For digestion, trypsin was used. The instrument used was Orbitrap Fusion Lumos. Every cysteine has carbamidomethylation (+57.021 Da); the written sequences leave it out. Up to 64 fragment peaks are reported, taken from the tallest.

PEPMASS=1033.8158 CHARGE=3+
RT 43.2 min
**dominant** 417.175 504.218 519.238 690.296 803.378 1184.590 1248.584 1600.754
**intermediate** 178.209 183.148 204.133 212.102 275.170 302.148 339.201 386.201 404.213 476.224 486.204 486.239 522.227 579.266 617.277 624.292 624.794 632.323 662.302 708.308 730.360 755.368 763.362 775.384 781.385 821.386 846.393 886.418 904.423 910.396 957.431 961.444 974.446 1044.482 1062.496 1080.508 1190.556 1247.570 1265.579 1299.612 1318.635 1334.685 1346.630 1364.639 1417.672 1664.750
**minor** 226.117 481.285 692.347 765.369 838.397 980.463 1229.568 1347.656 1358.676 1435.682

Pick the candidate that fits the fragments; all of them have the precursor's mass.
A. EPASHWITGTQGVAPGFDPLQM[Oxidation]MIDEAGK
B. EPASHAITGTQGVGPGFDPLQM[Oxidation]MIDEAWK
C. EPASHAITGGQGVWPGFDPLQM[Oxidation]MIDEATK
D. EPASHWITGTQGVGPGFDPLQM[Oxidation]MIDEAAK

A.

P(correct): 0.98
Explained peaks: 204.133 y(2), 275.170 y(3), 404.213 y(4), 519.238 y(5), 632.323 y(6), 763.362 y(7), 910.396 y(8), 1248.584 y(11), 624.794 y(11) 2+, 1664.750 y(15), 522.227 b(5), 708.308 b(6), 821.386 b(7), 1080.508 b(10), 1265.579 b(12), 1364.639 b(13), 1435.682 b(14), 386.201 y(4)-H2O, 846.393 y(8)-CH4SO, 1184.590 y(11)-CH4SO, 1299.612 y(12)-CH4SO, 1600.754 y(15)-CH4SO, 504.218 b(5)-H2O, 690.296 b(6)-H2O, 803.378 b(7)-H2O, 904.423 b(8)-H2O, 961.444 b(9)-H2O, 1062.496 b(10)-H2O, 1190.556 b(11)-H2O, 1247.570 b(12)-H2O, 624.292 b(12)-H2O 2+, 1346.630 b(13)-H2O, 1417.672 b(14)-H2O, 226.117 APG internal, 302.148 PGF internal, 339.201 PLQ internal, 417.175 PGFD internal, 579.266 PASHW internal, 617.277 PLQM[Oxidation]M internal, 692.347 PASHWI internal, 730.360 PLQM[Oxidation]MI internal